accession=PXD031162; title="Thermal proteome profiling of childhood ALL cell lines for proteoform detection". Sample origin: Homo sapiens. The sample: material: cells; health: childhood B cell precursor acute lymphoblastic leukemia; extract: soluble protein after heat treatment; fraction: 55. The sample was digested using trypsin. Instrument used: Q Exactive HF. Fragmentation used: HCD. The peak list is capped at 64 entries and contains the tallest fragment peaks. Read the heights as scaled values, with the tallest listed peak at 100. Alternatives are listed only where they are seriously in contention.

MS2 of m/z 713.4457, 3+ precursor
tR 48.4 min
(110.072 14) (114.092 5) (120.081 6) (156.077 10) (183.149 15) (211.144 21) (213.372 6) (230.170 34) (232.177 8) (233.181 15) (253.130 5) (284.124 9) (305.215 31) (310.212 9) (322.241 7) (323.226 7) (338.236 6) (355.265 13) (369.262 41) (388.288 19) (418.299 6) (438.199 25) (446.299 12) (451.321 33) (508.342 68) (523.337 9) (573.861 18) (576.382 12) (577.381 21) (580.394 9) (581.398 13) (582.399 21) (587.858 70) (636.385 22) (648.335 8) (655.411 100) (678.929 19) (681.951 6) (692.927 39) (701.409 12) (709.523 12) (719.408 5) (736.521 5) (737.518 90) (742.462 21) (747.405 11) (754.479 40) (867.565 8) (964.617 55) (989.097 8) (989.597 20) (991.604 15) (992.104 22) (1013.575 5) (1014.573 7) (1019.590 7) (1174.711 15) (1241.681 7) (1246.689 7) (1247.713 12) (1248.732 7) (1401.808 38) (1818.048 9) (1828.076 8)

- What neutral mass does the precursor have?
  (m/z − 1.00728) × 3 = 2137.315 Da.

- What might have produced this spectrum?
    [+304.2071]-K[+304.2071]PGPGEPLVFGK[+304.2071] (0.99)

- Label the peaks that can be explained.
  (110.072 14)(?) (114.092 5)(?) (120.081 6)(imm F) (156.077 10)(?) (183.149 15)(internal PL-CO) (211.144 21)(internal PL) (213.372 6)(?) (230.170 34)(?) (232.177 8)(?) (233.181 15)(?) (253.130 5)(?) (284.124 9)(internal PGE) (305.215 31)(intact tag) (310.212 9)(internal PLV) (322.241 7)(?) (323.226 7)(?) (338.236 6)(?) (355.265 13)(?) (369.262 41)(b1^2) (388.288 19)(?) (418.299 6)(?) (438.199 25)(internal PGPGE) (446.299 12)(b3^2) (451.321 33)(y1) (508.342 68)(y2) (523.337 9)(b5^2) (573.861 18)(?) (576.382 12)(?) (577.381 21)(?) (580.394 9)(?) (581.398 13)(?) (582.399 21)(?) (587.858 70)(b6^2) (636.385 22)(b7^2) (648.335 8)(?) (655.411 100)(y3) (678.929 19)(?) (681.951 6)(?) (692.927 39)(b8^2) (701.409 12)(y11^2) (709.523 12)(a1) (719.408 5)(?) (736.521 5)(?) (737.518 90)(b1) (742.462 21)(b9^2) (747.405 11)(?) (754.479 40)(y4) (867.565 8)(y5) (964.617 55)(y6) (989.097 8)(?) (989.597 20)(?) (991.604 15)(?) (992.104 22)(?) (1013.575 5)(?) (1014.573 7)(?) (1019.590 7)(?) (1174.711 15)(b6) (1241.681 7)(?) (1246.689 7)(?) (1247.713 12)(?) (1248.732 7)(?) (1401.808 38)(y11) (1818.048 9)(?) (1828.076 8)(?)

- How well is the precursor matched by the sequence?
  m/z calculated: 713.4433. Resulting error: +3.4 ppm.

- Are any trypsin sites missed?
  No site was missed.